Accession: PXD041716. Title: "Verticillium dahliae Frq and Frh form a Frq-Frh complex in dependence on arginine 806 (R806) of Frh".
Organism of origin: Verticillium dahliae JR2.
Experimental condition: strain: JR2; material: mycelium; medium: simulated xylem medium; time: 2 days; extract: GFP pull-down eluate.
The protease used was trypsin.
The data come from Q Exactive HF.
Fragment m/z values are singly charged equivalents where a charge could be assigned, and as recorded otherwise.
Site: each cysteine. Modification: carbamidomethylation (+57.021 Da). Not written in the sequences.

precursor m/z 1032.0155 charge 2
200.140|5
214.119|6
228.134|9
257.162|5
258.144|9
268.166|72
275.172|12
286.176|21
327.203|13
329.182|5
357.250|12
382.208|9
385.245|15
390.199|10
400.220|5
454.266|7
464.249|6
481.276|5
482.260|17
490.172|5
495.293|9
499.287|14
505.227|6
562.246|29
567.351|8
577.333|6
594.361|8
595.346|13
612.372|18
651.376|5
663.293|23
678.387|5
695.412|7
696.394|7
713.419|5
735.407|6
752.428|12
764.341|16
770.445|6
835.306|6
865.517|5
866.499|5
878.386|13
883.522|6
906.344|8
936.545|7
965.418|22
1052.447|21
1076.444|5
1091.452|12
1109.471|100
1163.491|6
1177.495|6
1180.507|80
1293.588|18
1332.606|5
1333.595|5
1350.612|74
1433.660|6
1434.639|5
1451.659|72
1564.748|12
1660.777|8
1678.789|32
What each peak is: 275.172: y2 +QK, 390.199: y3 +D, 505.227: y4 +D, 562.246: y5 +G, 663.293: y6 +T, 764.341: y7 +T, 878.386: y8 +N, 965.418: y9 +S, 1052.447: y10 +S, 1109.471: y11 +G, 1180.507: y12 +A, 1293.588: y13 +L, 1350.612: y14 +G, 1451.659: y15 +T, 1564.748: y16 +L, 1678.789: y17 +N, 286.176: b3 +ATL, 385.245: b4 +V, 499.287: b5 +N, 612.372: b6 +L, 713.419: b7 +T, 770.445: b8 +G, 883.522: b9 +L, 257.162: y2-H2O, 258.144: y2-NH3, 1091.452: y11-H2O, 1163.491: y12-NH3, 1332.606: y14-H2O, 1333.595: y14-NH3, 1433.660: y15-H2O, 1434.639: y15-NH3, 1660.777: y17-H2O, 268.166: b3-H2O, 481.276: b5-H2O, 482.260: b5-NH3, 594.361: b6-H2O, 595.346: b6-NH3, 695.412: b7-H2O, 696.394: b7-NH3, 752.428: b8-H2O, 865.517: b9-H2O, 866.499: b9-NH3, 936.545: b10-H2O, 357.250: a4, 200.140: int. NL-CO, 214.119: int. VN, 228.134: int. NL, 327.203: int. LVN, 329.182: int. NLT
Peptide: ATLVNLTGLAGSSNTTGDDQK (0.99)
PTMs: none | Formula: C84H143N25O35 | Calculated monoisotopic mass: 2062.0178 Da | Organism: Verticillium dahliae | Neutral mass: 2062.016 Da | Stretches of unproven order: A1-L3, Q20-K21